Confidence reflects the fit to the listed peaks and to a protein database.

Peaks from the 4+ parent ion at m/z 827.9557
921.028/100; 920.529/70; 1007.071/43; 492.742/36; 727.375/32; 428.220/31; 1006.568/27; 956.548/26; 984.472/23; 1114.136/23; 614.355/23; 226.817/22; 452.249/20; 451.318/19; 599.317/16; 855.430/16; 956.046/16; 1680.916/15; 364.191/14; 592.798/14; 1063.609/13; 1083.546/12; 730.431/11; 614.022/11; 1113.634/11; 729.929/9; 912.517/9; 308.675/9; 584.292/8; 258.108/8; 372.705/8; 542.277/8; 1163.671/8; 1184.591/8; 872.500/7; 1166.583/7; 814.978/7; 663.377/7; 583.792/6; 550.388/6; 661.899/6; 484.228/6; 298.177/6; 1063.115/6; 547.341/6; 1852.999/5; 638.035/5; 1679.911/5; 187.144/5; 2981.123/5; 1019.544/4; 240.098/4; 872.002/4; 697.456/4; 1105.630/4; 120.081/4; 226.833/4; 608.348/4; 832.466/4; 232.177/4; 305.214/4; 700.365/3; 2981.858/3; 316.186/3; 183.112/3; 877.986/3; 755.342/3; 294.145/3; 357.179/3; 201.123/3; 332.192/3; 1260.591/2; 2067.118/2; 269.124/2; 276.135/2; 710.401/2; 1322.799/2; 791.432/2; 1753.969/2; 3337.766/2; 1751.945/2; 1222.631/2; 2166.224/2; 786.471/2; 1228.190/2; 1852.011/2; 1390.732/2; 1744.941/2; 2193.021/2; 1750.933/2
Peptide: [+304.2071]-M[+15.9949]FQQEVTITAPNGLHTRPAAQFVK[+304.2071] (prob. 0.99)
PTMs: a TMTpro tag on the N-terminus, oxidation on M1 and a TMTpro tag on K24 | Matched intensity: 65% | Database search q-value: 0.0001 | Measured neutral mass: 3307.794 Da | Residues the ladder does not order: H15-Q21
Ion assignments:
immonium F	120.081
int PNG	269.124
int TIT-H2O	298.177
cleaved tag	305.214
int TIT	316.186
int QEV	357.179
y1	451.318
b1	452.249
y2	550.388
b2	599.317
y14+++	614.022
y14+++ iso1	614.355
b3-CH4SO	663.377
y3	697.456
b3	727.375
y10++	729.929
y10++ iso1	730.431
y11++	786.471
b4-CH4SO	791.432
y12++	814.978
b4	855.430
y13++	872.002
y13++ iso1	872.500
y14++	920.529
y14++ iso1	921.028
y15++	956.046
y15++ iso1	956.548
b5	984.472
y16++	1006.568
y16++ iso1	1007.071
b6-CH4SO	1019.544
y17++	1063.115
y17++ iso1	1063.609
b6	1083.546
y18++	1113.634
y18++ iso1	1114.136
b7-H2O	1166.583
b7	1184.591
Likely also present: [+304.2071]-ELVGEENFYTGIAHGEQER, charge 3, m/z 828.08; its peaks: b2 547.341, y6 755.342, b5 832.466, b8 1222.631, y11 1260.591

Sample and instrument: enzyme=trypsin. Instrument used: Orbitrap Fusion Lumos.